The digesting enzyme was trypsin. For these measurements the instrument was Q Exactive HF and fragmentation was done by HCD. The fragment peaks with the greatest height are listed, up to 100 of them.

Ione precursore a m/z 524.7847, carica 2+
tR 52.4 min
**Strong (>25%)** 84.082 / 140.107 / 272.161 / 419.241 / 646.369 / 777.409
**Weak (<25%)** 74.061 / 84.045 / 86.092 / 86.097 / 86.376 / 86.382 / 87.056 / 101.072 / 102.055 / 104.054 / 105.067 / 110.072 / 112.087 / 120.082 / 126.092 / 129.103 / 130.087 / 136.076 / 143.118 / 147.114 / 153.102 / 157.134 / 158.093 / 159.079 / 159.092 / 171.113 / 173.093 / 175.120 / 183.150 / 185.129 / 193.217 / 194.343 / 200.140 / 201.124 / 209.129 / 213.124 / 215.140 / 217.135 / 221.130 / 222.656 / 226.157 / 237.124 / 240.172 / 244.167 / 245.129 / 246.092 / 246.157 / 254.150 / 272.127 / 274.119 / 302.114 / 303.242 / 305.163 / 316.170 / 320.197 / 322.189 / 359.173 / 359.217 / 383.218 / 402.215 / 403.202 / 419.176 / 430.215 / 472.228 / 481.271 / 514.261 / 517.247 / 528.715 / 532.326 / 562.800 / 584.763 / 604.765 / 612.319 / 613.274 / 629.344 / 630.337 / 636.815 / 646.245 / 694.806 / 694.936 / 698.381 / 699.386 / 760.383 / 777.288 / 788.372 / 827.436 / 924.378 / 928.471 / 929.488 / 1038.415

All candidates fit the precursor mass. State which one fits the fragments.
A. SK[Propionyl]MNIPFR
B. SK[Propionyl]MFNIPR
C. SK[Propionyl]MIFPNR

(A)

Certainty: fairly high, 90%
What each peak is: 86.097 = imm L/I, 87.056 = imm N, 104.054 = imm M, 112.087 = imm R-NH3, 120.082 = imm F, 158.093 = y1-NH3, 175.120 = y1, 217.135 = int PF-CO, 244.167 = a2, 245.129 = int PF, 246.092 = int MN, 254.150 = b2-H2O, 272.161 = b2, 305.163 = y2-NH3, 316.170 = int K[Propionyl]M, 322.189 = y2, 402.215 = y3-NH3, 403.202 = b3, 419.241 = y3, 430.215 = int K[Propionyl]MN, 481.271 = y7 2+, 517.247 = b4, 532.326 = y4, 612.319 = b5-H2O, 629.344 = y5-NH3, 646.369 = y5, 760.383 = y6-NH3, 777.409 = y6